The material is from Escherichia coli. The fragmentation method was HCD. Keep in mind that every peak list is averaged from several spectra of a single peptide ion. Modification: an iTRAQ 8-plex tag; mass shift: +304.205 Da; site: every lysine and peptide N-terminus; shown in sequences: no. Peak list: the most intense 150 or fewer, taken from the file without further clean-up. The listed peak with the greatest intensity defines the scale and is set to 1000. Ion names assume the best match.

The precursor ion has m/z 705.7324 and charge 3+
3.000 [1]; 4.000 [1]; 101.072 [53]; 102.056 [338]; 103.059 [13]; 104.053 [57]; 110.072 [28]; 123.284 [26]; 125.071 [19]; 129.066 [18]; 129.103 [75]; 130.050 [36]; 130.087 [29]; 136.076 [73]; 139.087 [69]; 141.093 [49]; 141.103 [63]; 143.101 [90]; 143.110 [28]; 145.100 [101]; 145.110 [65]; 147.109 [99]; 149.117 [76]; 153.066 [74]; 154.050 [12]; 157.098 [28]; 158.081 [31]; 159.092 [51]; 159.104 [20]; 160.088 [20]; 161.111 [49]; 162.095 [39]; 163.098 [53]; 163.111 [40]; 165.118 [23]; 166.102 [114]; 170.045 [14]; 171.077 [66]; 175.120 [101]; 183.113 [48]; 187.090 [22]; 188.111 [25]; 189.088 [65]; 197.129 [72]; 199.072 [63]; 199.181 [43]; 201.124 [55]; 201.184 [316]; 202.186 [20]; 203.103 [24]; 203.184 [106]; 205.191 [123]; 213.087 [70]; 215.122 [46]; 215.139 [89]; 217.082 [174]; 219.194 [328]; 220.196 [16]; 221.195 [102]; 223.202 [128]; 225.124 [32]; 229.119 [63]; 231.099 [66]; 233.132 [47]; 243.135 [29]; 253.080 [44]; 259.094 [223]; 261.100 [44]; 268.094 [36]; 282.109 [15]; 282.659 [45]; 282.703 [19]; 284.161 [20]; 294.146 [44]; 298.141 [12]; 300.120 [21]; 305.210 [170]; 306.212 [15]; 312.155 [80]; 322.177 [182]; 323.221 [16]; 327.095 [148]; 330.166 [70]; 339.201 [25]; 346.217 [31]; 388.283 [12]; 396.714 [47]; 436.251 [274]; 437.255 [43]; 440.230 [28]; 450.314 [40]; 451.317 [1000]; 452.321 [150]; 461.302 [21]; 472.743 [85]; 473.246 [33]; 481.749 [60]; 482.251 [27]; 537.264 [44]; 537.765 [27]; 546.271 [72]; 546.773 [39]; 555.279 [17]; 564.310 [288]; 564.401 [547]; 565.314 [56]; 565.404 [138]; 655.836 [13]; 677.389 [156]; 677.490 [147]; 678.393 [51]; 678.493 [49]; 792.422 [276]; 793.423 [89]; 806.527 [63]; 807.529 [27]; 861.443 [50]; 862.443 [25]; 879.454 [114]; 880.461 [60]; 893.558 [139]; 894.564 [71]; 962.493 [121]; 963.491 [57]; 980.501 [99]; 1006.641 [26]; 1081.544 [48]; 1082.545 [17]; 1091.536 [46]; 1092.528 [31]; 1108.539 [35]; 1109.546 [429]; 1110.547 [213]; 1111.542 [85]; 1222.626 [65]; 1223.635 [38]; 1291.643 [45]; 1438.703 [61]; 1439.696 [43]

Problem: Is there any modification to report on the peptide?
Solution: Yes. Reportable: deamidation on N4.

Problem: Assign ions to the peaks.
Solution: y1 at 451.317; y2 at 564.401; b7 at 1109.546; E immonium at 102.056; b2 at 564.310; b4 at 792.422; b1 at 436.251; b7 iso1 at 1110.547; int SE at 217.082; cleaved tag at 305.210; b3 at 677.389; y1 iso1 at 452.321; y3 at 677.490; y5 at 893.558; y2 iso1 at 565.404; b6-H2O at 962.493; b5 at 879.454; b6 at 980.501; b4 iso1 at 793.423; int EI-CO at 215.139; b7 iso2 at 1111.542; int EIS-H2O at 312.155; y5 iso1 at 894.564; int TE-H2O at 213.087; int EIS at 330.166; int TE at 231.099; int ST-H2O at 171.077; b8 at 1222.626; int ST at 189.088; y4 at 806.527; int LN(+0.98) at 229.119; int SE-H2O at 199.072; b10 at 1438.703; b5 iso1 at 880.461; b6-H2O iso1 at 963.491; M immonium at 104.053; b2 iso1 at 565.314; int IS at 201.124; Q immonium at 101.072; b3 iso1 at 678.393; b5-H2O at 861.443; y3 iso1 at 678.493; a7 at 1081.544; int IS-H2O at 183.113; b7-H2O at 1091.536; b9-H2O at 1291.643; b1 iso1 at 437.255; b10 iso1 at 1439.696; b8 iso1 at 1223.635; int EI-H2O at 225.124; b7-H2O iso1 at 1092.528; int EI at 243.135; y4 iso1 at 807.529; y6 at 1006.641; b5-H2O iso1 at 862.443; int TE-CO at 203.103; y2(2+) at 282.703; a7 iso1 at 1082.545; cleaved tag iso1 at 306.212; E immonium iso1 at 103.059

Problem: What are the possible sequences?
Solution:
* MQLN(+0.98)STEISELIK: secure

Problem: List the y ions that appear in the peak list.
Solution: y1, y2, y3, y4, y5 and y6.

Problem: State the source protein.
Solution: ATP synthase subunit alpha (atpA, P0ABB0), residues 1 to 13.

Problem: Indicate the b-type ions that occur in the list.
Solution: b1, b2, b3, b4, b5, b6, b7, b8 and b10.